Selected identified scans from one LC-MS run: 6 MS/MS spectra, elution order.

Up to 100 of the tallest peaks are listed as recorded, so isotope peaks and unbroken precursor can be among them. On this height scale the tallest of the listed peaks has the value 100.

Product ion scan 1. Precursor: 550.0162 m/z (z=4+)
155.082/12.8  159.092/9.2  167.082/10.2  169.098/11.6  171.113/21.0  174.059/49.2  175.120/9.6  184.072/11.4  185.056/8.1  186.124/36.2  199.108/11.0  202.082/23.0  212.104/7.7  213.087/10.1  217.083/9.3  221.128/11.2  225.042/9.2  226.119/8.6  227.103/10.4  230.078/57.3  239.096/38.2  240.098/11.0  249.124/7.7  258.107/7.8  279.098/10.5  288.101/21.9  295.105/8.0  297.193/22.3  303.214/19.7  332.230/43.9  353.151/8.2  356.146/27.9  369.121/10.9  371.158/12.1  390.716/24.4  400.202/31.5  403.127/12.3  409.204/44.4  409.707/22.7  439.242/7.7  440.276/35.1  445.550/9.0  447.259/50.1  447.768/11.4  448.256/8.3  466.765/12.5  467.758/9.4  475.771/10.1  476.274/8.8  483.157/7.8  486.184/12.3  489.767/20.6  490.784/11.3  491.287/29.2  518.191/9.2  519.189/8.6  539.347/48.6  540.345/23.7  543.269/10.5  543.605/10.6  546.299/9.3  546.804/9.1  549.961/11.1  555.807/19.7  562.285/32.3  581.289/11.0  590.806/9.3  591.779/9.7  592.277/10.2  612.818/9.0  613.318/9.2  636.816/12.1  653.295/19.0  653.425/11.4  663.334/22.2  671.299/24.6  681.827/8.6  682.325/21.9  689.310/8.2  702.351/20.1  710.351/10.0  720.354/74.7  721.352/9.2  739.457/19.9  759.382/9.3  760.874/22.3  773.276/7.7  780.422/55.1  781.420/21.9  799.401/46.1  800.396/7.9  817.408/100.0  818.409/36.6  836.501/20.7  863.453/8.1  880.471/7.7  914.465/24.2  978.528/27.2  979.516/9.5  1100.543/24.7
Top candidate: [Acetyl]-MNDPAKKPEEPTPGTDDGKK
Confidence: 0.99
Explained peaks:
| m/z | ion |
|---|---|
| 174.059 | b1 |
| 288.101 | b2 |
| 297.193 | int(PAK) |
| 332.230 | y3 |
| 356.146 | int(PEE) |
| 371.158 | int(PGTD) |
| 400.202 | y8-H2O^2 |
| 403.127 | b3 |
| 409.204 | y8^2 |
| 409.707 | y8^2+i |
| 447.259 | y4 |
| 483.157 | b4-NH3 |
| 486.184 | int(PGTDD) |
| 562.285 | y5 |
| 591.779 | b10^2 |
| 592.277 | b10^2+i |
| 663.334 | y6 |
| 681.827 | b12-H2O^2 |
| 702.351 | y7-H2O |
| 720.354 | y7 |
| 721.352 | y7+i |
| 799.401 | y8-H2O |
| 817.408 | y8 |
| 818.409 | y8+i |

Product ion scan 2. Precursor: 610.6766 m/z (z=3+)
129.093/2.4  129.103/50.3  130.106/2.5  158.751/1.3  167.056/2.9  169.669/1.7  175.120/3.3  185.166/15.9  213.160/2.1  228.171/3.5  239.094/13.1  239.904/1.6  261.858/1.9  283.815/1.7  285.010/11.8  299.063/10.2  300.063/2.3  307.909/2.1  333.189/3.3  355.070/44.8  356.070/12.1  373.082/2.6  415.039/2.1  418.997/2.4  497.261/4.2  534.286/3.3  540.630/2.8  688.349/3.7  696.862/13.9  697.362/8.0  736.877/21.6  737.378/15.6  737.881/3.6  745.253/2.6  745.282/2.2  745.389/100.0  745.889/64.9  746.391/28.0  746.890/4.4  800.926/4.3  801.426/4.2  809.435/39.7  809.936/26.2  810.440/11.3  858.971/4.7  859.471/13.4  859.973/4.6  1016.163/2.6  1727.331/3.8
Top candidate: IVKPPRLFGC[Carbamidomethyl]SNKTGR
Confidence: 0.90
Explained peaks:
| m/z | ion |
|---|---|
| 175.120 | y1 |
| 185.166 | a2 |
| 213.160 | b2 |
| 228.171 | int(VK) |
| 333.189 | y3 |
| 497.261 | y13^3 |
| 688.349 | y12-NH3^2 |
| 696.862 | y12^2 |
| 697.362 | y12^2+i |
| 736.877 | y13-NH3^2 |
| 737.378 | y13-NH3^2+i |
| 737.881 | y13-NH3^2+2i |
| 745.389 | y13^2 |
| 745.889 | y13^2+i |
| 746.391 | y13^2+2i |
| 746.890 | y13^2+3i |
| 800.926 | y14-NH3^2 |
| 801.426 | y14-NH3^2+i |
| 809.435 | y14^2 |
| 809.936 | y14^2+i |
| 810.440 | y14^2+2i |
| 858.971 | y15^2 |

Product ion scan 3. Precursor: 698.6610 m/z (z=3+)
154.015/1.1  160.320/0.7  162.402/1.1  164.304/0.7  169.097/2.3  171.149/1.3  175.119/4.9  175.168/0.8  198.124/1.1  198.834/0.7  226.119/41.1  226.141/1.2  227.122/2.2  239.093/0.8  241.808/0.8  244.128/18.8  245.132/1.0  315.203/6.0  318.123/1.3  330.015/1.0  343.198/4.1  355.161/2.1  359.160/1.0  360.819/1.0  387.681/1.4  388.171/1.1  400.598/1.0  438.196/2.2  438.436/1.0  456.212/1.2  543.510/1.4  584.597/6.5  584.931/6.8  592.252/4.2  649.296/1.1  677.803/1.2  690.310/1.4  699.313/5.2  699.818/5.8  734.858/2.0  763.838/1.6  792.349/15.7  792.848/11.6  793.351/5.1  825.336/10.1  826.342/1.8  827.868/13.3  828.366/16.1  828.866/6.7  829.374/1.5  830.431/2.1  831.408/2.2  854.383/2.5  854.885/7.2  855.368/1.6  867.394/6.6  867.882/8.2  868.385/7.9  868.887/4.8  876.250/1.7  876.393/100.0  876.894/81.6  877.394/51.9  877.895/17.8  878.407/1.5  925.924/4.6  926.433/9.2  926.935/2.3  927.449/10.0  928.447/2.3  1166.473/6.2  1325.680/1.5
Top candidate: GSVVPAGETISRDGATC[Carbamidomethyl]TC[Carbamidomethyl]R
Confidence: 0.90
Explained peaks:
| m/z | ion |
|---|---|
| 169.097 | int(PA) |
| 175.119 | y1 |
| 226.119 | b3-H2O |
| 227.122 | b3-H2O+i |
| 244.128 | b3 |
| 245.132 | b3+i |
| 315.203 | a4 |
| 318.123 | y2-NH3 |
| 343.198 | b4 |
| 355.161 | int(PAGE) |
| 456.212 | int(PAGET) |
| 592.252 | y10^2 |
| 690.310 | y12-H2O^2 |
| 763.838 | y13^2 |
| 792.349 | y14^2 |
| 792.848 | y14^2+i |
| 793.351 | y14^2+2i |
| 825.336 | y7 |
| 826.342 | y7+i |
| 827.868 | y15^2 |
| 828.366 | y15^2+i |
| 828.866 | y15^2+2i |
| 829.374 | y15^2+3i |
| 867.394 | y16-H2O^2 |
| 867.882 | y16-NH3^2 |
| 868.385 | y16-NH3^2+i |
| 868.887 | y16-NH3^2+2i |
| 876.393 | y16^2 |
| 876.894 | y16^2+i |
| 877.394 | y16^2+2i |
| 877.895 | y16^2+3i |
| 925.924 | y17^2 |
| 926.433 | y17^2+i |
| 926.935 | y17^2+2i |
| 1166.473 | y10-NH3 |

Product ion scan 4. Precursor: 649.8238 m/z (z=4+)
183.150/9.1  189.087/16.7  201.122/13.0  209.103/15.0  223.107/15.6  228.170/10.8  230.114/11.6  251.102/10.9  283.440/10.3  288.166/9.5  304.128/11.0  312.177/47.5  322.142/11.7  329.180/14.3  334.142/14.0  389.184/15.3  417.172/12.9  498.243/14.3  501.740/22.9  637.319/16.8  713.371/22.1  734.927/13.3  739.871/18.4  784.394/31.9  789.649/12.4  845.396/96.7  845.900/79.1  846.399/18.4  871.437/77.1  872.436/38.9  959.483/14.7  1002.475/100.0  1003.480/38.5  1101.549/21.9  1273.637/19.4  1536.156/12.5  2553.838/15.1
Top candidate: STYSAAVKVPDGFTAVMSASKGEHR
Confidence: 0.90
Explained peaks:
| m/z | ion |
|---|---|
| 189.087 | b2 |
| 223.107 | int(YS-CO) |
| 228.170 | int(VK) |
| 230.114 | int(SAA) |
| 251.102 | int(YS) |
| 304.128 | int(YSA-H2O) |
| 312.177 | y2 |
| 322.142 | int(YSA) |
| 329.180 | int(SAAV) |
| 334.142 | b3-H2O |
| 389.184 | int(AVMS) |
| 498.243 | y4 |
| 501.740 | y9^2 |
| 637.319 | y12^2 |
| 713.371 | y6 |
| 739.871 | b15-NH3^2 |
| 784.394 | y7 |
| 845.396 | y16^2 |
| 845.900 | y16^2+i |
| 846.399 | y16^2+2i |
| 871.437 | y8 |
| 872.436 | y8+i |
| 1002.475 | y9 |
| 1003.480 | y9+i |
| 1101.549 | y10 |
| 1273.637 | y12 |

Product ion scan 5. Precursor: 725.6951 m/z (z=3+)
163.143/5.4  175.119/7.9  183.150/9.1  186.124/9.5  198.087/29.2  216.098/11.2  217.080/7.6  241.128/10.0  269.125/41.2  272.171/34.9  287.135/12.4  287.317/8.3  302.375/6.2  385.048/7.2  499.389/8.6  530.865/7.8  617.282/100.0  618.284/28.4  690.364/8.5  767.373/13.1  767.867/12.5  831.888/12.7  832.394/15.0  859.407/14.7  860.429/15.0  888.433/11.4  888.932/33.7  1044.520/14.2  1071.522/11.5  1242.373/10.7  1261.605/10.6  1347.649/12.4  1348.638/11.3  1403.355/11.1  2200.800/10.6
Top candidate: GGTAILESVSSEGKELPGC[Carbamidomethyl]AGR
Confidence: 0.90
Explained peaks:
| m/z | ion |
|---|---|
| 175.119 | y1 |
| 186.124 | int(GK) |
| 198.087 | b3-H2O |
| 216.098 | b3 |
| 217.080 | int(ES) |
| 269.125 | b4-H2O |
| 287.135 | b4 |
| 617.282 | y6 |
| 618.284 | y6+i |
| 767.373 | y15^2 |
| 831.888 | y16^2 |
| 832.394 | y16^2+i |
| 859.407 | y8 |
| 888.433 | y17^2 |
| 1044.520 | y10 |

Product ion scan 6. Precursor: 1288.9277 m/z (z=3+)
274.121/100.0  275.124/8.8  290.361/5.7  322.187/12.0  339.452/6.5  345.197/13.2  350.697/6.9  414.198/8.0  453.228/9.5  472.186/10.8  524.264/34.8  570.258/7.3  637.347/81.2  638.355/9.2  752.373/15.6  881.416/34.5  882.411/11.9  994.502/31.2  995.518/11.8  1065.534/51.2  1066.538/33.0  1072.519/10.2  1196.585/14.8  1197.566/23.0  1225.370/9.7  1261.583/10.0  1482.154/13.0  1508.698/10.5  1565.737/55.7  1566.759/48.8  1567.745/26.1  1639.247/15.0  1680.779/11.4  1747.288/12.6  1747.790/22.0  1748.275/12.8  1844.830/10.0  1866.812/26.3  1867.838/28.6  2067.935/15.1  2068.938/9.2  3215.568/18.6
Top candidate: MAAVSESNINLAGSHC[Carbamidomethyl]GVSIGEDGPSQMALEDIAMFR
Confidence: 0.90
Explained peaks:
| m/z | ion |
|---|---|
| 274.121 | b3 |
| 275.124 | b3+i |
| 322.187 | y2 |
| 453.228 | y3 |
| 524.264 | y4 |
| 637.347 | y5 |
| 638.355 | y5+i |
| 752.373 | y6 |
| 881.416 | y7 |
| 994.502 | y8 |
| 1065.534 | y9 |
| 1066.538 | y9+i |
| 1196.585 | y10 |
| 1565.737 | y14 |
| 1680.779 | y15 |
| 1866.812 | y17 |
| 1867.838 | b19-H2O |

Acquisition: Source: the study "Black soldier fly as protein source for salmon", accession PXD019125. The sample is from Salmo salar. The study tested how diets with graded levels of black soldier fly larvae meal or paste, replacing part of the protein of a fishmeal and plant protein control diet, affect gut health, immune response and the skin mucus proteome of pre-smolt Atlantic salmon. Seven diets (two controls, three larvae meal levels, two larvae paste levels) were fed to triplicate tanks for seven weeks, and skin mucus from three fish per diet was analysed by label-free proteomics. Skin mucus soluble protein (20 µg in PBS, pH 8 with ammonium bicarbonate) digested with trypsin overnight; nanoLC (Ultimate 3000) coupled to Q Exactive LC-MS/MS; MaxQuant label-free (MaxLFQ) quantification against salmon proteome. The sample: material: skin mucus; time: 7 weeks of feeding. The digest was prepared with trypsin. Setup: Q Exactive, HCD.